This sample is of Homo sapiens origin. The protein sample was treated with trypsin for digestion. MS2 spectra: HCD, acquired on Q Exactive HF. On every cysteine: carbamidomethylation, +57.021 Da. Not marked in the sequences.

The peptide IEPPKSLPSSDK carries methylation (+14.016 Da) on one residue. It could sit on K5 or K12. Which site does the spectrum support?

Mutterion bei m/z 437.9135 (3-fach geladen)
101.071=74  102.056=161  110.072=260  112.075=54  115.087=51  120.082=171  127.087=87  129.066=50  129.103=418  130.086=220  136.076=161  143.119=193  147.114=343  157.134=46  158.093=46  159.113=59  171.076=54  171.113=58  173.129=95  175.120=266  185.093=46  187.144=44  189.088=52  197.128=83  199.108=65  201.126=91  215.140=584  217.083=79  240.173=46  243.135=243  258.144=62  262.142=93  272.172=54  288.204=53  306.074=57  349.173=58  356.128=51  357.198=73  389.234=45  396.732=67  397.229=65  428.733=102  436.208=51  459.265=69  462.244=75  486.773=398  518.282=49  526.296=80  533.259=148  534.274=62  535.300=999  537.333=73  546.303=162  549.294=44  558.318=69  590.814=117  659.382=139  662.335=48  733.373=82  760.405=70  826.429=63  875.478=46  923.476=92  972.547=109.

The position is K5, as in IEPPK(me)SLPSSDK. Compatible with y1+ at 147.114, y2+ at 262.142 and y5+ at 533.259: K5. Not compatible: K12.

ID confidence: 0.90
Annotated peaks:
535.300,y10++
215.140,a2+
129.103,y1-H2O+
486.773,y9++
147.114,y1+
243.135,b2+
130.086,y1-NH3+
102.056,imm(E)
533.259,y5+
590.814,y11-H2O++
972.547,y9+
173.129,internal SL-CO
262.142,y2+
201.126,internal SL
733.373,y7+
526.296,y10-H2O++
349.173,y3+
436.208,y4+
240.173,internal PK(me)
185.093,internal PS
875.478,y8+